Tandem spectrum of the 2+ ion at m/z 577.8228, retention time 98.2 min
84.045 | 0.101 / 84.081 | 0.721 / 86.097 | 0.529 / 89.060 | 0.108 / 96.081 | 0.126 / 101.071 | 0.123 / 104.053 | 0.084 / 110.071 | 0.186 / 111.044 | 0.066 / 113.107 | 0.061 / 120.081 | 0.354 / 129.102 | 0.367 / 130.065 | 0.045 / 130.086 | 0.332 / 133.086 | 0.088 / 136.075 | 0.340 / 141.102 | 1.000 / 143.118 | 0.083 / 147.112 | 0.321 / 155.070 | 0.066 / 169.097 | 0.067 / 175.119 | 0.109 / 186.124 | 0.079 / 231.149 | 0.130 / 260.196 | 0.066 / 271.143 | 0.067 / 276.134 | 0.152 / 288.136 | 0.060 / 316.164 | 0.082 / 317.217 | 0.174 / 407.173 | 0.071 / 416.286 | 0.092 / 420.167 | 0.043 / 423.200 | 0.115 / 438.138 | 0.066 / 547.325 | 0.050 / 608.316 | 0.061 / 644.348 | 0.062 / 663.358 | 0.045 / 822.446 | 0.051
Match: (cam)-KFFQMVGLK
Confidence in the match: likely, 70%
Other candidates: K(cam)FFQMVGLK, unlikely, 20%
Protein's organism: Mus musculus | Neutral mass: 1153.631 Da
Fragment ions (best match): {"84.045": "Q-NH3 immonium", "84.081": "K-NH3 immonium", "86.097": "L/I immonium", "101.071": "Q immonium", "104.053": "M immonium", "120.081": "F immonium", "129.102": "y1-H2O+", "130.086": "y1-NH3+", "147.112": "y1+", "186.124": "b1+", "260.196": "y2+", "288.136": "internal MVG", "316.164": "b2-NH3+", "317.217": "y3+", "407.173": "internal FQM", "416.286": "y4+", "423.200": "internal FFQ", "547.325": "y5+", "608.316": "b4+", "822.446": "y7+"}

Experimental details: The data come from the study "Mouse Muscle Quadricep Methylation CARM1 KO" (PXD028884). Species of origin: Mus musculus. Sample details: material: quadriceps muscle; genotype: CARM1 muscle knockout; extract: monomethyl arginine immunoaffinity enrichment. Digestion of the proteins employed trypsin. The fragmentation method was HCD, and the measurements were made on Q Exactive HF.